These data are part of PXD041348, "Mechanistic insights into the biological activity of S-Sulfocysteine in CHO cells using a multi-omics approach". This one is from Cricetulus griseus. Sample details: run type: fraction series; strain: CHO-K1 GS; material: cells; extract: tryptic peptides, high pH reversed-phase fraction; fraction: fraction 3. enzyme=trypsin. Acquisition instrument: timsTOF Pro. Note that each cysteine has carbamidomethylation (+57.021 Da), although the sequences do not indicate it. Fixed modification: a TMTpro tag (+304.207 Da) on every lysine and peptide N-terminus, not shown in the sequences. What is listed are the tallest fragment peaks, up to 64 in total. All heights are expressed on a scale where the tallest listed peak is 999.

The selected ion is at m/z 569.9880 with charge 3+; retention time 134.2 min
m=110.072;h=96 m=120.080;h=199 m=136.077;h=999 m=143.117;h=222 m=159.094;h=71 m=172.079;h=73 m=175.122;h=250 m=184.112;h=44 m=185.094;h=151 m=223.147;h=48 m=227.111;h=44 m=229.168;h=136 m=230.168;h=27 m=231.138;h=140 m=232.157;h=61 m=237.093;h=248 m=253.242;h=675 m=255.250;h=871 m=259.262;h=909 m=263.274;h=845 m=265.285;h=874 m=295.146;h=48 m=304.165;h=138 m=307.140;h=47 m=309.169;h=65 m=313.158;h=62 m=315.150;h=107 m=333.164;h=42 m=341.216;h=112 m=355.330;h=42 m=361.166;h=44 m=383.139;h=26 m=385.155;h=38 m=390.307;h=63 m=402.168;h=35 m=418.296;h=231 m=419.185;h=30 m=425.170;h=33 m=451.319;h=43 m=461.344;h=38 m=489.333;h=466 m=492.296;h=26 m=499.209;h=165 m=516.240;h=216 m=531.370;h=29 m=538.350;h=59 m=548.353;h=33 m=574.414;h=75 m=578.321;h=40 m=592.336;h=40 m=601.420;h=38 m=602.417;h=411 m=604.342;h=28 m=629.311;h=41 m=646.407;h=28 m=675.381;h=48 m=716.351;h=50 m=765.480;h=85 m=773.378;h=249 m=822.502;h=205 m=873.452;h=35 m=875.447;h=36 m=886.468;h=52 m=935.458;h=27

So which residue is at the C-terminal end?
Residue: arginine (R).

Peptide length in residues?
13 amino acid residues.

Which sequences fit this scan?
LALYGLGSIPDER
Conf.: 99%
Competing matches: n/a

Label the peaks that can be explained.
136.08 is imm(Y), 175.12 is y1, 304.17 is y2, 390.31 is a1, 418.30 is b1, 419.19 is y3, 461.34 is a2, 489.33 is b2, 499.21 is y4-NH3, 516.24 is y4, 574.41 is a3, 602.42 is b3, 716.35 is y6, 765.48 is b4, 773.38 is y7, 822.50 is b5, 886.47 is y8

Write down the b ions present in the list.
b1, b2, b3, b4 and b5.